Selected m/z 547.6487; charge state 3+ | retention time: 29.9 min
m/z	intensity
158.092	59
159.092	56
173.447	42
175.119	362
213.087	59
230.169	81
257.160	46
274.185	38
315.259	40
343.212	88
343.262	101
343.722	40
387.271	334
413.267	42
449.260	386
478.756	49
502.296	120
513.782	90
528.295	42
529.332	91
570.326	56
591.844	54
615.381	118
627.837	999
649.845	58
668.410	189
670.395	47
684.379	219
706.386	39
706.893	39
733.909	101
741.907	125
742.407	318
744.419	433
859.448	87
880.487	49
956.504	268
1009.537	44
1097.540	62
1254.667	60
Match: [TMT6plex]-LWRPDELDLVR
Probability: 0.99
Runners-up: none found
Modified residues: a TMT 6/10/11-plex tag on the N-terminus | Monoisotopic mass: 1639.9249 Da | Order taken from the database: none
Marked peaks:
- y1, 175.119
- y2, 274.185
- y3, 387.271
- y4, 502.296
- y5, 615.381
- y6, 744.419
- y7, 859.448
- y8, 956.504
- y8++, 478.756
- y10++, 649.845
- b2, 529.332
- b5++, 449.260
- b6++, 513.782
- b7++, 570.326
- b8, 1254.667
- b8++, 627.837
- b9++, 684.379
- b10++, 733.909
- y1-NH3, 158.092
- y2-NH3, 257.160
- b3-NH3, 668.410
- b5-NH3, 880.487
- b6-NH3, 1009.537
- a1, 315.259
- internal-PD, 213.087
- imm W, 159.092
- whole tag, 230.169

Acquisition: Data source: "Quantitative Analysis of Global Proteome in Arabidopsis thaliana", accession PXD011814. The specimen is from Arabidopsis thaliana. Sample conditions: material: seedling. Proteolytic enzyme: trypsin. Spectra were acquired by HCD fragmentation; the instrument was Q Exactive.